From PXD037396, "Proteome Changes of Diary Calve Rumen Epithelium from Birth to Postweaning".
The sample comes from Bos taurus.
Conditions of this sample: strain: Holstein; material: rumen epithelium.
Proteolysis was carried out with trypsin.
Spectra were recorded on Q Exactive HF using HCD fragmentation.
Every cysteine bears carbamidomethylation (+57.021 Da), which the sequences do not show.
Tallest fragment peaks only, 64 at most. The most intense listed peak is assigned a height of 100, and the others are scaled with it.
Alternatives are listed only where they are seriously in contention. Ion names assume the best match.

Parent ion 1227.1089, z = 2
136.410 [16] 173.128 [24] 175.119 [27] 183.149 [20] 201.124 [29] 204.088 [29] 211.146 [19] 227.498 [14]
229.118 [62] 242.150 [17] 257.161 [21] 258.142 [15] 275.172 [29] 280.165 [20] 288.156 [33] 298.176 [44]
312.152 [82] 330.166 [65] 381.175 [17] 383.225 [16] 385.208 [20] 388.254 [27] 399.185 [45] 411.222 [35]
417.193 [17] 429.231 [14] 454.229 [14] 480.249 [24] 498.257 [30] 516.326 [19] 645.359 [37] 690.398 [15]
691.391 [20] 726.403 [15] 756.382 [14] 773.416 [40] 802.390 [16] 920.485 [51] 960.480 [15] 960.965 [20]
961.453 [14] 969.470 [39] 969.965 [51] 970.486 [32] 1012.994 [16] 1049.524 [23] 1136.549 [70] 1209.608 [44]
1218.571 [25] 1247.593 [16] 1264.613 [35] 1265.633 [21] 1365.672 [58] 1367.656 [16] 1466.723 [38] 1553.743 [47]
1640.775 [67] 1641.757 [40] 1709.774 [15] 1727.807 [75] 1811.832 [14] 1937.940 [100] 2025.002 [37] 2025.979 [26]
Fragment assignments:
y2	275.17
y3	388.25
y5	645.36
y6	773.42
y7	920.49
y8	1049.52
y9	1136.55
y10	1264.61
y11	1365.67
y12	1466.72
y13	1553.74
y14	1640.78
y15	1727.81
y17	1937.94
y17++	969.47
y18	2025.00
y18++	1012.99
b2	229.12
b3	330.17
b4	429.23
b7	726.40
y2-H2O	257.16
y2-NH3	258.14
y6-NH3	756.38
y10-NH3	1247.59
y15-H2O	1709.77
y17-H2O++	960.48
y17-NH3++	960.97
b3-H2O	312.15
b4-H2O	411.22
b5-H2O	498.26
a2	201.12
int(QI)	242.15
int(SPL-H2O)	280.17
int(TVS)	288.16
int(SPL)	298.18
int(TVSP)	385.21
y17++ iso1	969.97
Suggested sequence: VETVSPLSSSTTQSEFQEQIQK
P(correct): 0.99
Could also be: none found
Mods: none | Formula: C104H169N27O41 | Error: +2.6 ppm | Backbone bonds with an ion: 17 of 21 | Protein: Collagen alpha-5(VI) chain (COL6A5, A0A3Q1LXW3) | Position in protein: 280-301 | Taxon: Bos taurus | Order not fixed by the main ion series: V1-E2, P6-L7, E18-Q19, Q21-K22